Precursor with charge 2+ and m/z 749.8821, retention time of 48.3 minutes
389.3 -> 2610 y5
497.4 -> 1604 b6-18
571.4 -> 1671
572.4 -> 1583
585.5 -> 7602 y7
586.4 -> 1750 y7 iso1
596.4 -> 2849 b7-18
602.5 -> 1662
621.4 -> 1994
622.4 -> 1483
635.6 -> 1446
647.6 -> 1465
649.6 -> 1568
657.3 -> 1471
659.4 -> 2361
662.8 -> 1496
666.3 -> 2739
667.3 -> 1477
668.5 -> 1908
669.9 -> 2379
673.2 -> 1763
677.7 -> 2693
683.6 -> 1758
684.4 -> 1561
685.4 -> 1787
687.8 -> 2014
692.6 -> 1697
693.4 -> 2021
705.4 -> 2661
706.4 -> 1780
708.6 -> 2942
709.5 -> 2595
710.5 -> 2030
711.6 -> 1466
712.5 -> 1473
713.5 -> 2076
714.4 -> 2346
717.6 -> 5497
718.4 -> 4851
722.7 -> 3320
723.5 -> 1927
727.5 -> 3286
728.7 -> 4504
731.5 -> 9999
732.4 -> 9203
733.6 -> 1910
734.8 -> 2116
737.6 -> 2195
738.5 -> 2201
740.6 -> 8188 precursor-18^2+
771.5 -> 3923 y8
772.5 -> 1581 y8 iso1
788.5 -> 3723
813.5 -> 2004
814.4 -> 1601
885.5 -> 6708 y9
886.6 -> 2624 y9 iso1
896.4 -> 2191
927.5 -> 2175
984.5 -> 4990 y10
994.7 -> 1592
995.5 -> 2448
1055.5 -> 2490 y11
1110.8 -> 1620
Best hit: VGEGTAVNWPVGAGGK
Chance of being right: 85%
Could also be: something unlisted - 15%
Elemental formula: C66H103N19O21
Theoretical neutral mass: 1497.7576 Da
Precursor mass error: -5.3 ppm
Intensity explained: 27%
Cleavages seen: 6 of 15

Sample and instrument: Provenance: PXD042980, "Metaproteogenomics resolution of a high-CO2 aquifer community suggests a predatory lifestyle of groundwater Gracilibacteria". Recorded for this sample: organism: groundwater microbial community; material: filtered groundwater biomass; setting: high-CO2 cold-water geyser groundwater; extract: SDS protein extract, in-gel tryptic digest. The proteins underwent trypsin digestion. Tandem mass spectra were obtained on LTQ Orbitrap Elite by means of CID fragmentation. The fragment scans are low resolution (about ±0.5 m/z).